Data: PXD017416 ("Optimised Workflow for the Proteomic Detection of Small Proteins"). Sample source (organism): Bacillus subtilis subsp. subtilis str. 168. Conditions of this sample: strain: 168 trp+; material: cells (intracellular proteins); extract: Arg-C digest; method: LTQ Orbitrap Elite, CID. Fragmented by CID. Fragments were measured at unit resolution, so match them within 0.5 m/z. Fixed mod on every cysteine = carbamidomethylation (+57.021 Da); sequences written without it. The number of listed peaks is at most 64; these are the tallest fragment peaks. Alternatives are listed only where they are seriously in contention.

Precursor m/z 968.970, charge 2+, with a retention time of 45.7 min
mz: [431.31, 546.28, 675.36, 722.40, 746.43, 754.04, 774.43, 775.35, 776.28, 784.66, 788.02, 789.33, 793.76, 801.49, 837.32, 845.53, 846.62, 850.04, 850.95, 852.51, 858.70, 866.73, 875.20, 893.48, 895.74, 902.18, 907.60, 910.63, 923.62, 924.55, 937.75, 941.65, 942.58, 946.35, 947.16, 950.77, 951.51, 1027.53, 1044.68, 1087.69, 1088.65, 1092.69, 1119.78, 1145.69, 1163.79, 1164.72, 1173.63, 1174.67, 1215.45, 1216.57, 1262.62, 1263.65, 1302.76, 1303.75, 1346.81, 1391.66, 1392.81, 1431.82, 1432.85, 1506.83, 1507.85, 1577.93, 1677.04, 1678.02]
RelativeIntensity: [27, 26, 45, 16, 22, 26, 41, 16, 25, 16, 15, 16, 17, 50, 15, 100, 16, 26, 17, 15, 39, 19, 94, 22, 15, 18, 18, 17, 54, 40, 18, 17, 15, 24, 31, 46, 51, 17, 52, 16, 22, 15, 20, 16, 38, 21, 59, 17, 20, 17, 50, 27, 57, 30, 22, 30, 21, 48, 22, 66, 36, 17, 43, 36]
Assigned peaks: [(431.31, "y4"), (546.28, "y5 +D"), (675.36, "y6 +E"), (774.43, "y7 +V"), (845.53, "y8 +A"), (1044.68, "y10 +AK"), (1173.63, "y11 +E"), (1302.76, "y12 +E"), (1431.82, "y13 +E"), (801.49, "y15^2+ +GL"), (875.20, "y16^2+ +F"), (893.48, "b8"), (1092.69, "b10 +AK"), (1163.79, "b11 +A"), (1262.62, "b12 +V"), (1391.66, "b13 +E"), (1506.83, "b14 +D"), (754.04, "b14^2+"), (1577.93, "b15 +A"), (1677.04, "b16 +V"), (1027.53, "y10-NH3"), (746.43, "b7-H2O"), (1145.69, "b11-H2O"), (775.35, "y7 isotope"), (846.62, "y8 isotope"), (1164.72, "b11 isotope"), (1174.67, "y11 isotope"), (1263.65, "b12 isotope"), (1303.75, "y12 isotope"), (1392.81, "b13 isotope"), (1432.85, "y13 isotope"), (1507.85, "b14 isotope"), (1678.02, "b16 isotope")]
Interpretation: TSFGLEEEAKAVEDAVNK
Estimated probability: 0.99
Other possibilities: none found
Formula: C83H133N21O32
Share of listed intensity explained: 63%
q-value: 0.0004
From protein: 3-isopropylmalate dehydrogenase (leuB, P05645)
Residues: 308-325
Precursor neutral mass: 1935.925 Da
Residues the ladder does not order: T1-S2, G4-L5, A9-K10, N17-K18